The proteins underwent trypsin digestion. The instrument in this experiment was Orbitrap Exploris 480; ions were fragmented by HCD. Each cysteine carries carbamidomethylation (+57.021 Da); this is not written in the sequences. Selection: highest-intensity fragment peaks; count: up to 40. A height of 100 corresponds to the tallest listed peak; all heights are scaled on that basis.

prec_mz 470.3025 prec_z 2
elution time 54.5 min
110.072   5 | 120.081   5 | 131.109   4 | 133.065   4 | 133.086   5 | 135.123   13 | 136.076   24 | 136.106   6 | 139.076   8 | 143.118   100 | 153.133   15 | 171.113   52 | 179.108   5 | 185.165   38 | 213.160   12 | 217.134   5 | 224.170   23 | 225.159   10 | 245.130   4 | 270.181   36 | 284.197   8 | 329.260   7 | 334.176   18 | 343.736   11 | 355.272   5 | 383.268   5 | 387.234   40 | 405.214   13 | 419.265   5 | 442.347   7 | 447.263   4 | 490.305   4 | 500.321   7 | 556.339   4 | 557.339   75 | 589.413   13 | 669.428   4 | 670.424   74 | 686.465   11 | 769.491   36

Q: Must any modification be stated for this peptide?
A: Yes, the peptide carries a heavy SILAC label on K9.

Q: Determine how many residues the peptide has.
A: 9 residues in total.

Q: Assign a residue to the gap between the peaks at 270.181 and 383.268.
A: The gap amounts to 113.087; the matching residue is leucine or isoleucine (L/I) at residue mass 113.084.

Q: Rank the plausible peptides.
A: GLVLGIYAK[+6.0201]
Confidence in the match: almost certain
Close rivals: none close

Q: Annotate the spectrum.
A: 143.118 (a2), 557.339 (y5), 670.424 (y6), 171.113 (b2), 387.234 (y3), 185.165 (internal LV-CO), 270.181 (b3), 769.491 (y7), 136.076 (Y immonium), 224.170 (y2), 334.176 (internal GIY), 153.133 (y1), 405.214 (internal GIYA), 135.123 (y1-H2O), 213.160 (internal LV), 284.197 (internal LGI), 500.321 (y4), 136.106 (y1-NH3), 355.272 (a4), 383.268 (b4), 447.263 (internal LGIY)

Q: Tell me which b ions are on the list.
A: b2, b3 and b4.

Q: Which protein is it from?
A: Cytosol aminopeptidase (Lap3, Q9CPY7), residues 35 to 43.